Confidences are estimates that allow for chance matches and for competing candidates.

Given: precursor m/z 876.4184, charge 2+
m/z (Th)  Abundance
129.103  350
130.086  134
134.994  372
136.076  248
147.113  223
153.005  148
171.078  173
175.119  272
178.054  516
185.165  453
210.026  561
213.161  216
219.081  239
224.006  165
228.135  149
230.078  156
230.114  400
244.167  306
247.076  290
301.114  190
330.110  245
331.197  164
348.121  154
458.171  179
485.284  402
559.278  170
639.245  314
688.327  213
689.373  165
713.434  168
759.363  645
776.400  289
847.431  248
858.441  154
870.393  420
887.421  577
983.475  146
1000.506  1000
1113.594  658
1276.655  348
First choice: DMTQYLLQAENNSPK (99%)
Calculated mass: 1750.8196 Da
Precursor error: +1.5 ppm
Matched intensity: 61%
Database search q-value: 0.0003
From protein: RNA exonuclease 1 (RNH70, P53331)
Residues: 72-86
Organism: Saccharomyces cerevisiae
Observed mass: 1750.822 Da
Order not shown by the fragments: D1-M2
Labelled peaks: y1+ = 147.113, y2+ = 244.167, y3+ = 331.197, y5+ = 559.278, y6+ = 688.327, y7+ = 759.363, y8+ = 887.421, y9+ = 1000.506, y10+ = 1113.594, y11+ = 1276.655, b2+ = 247.076, b3+ = 348.121, b5+ = 639.245, y1-H2O+ = 129.103, y1-NH3+ = 130.086, y8-NH3+ = 870.393, y9-NH3+ = 983.475, b3-H2O+ = 330.110, b4-H2O+ = 458.171, a2+ = 219.081, int TQ = 230.114, imm(Y) = 136.076

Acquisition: Species listed for the study: Chlamydomonas reinhardtii and Saccharomyces cerevisiae. The sample: material: cell lysate; medium: full medium with 2% glucose; extract: GFP-Trap co-immunoprecipitation, on-bead tryptic digest. The protein sample was treated with trypsin for digestion. Which instrument? Q Exactive HF. Multiply charged fragments may be listed at their singly charged m/z, since the data were charge-deconvoluted.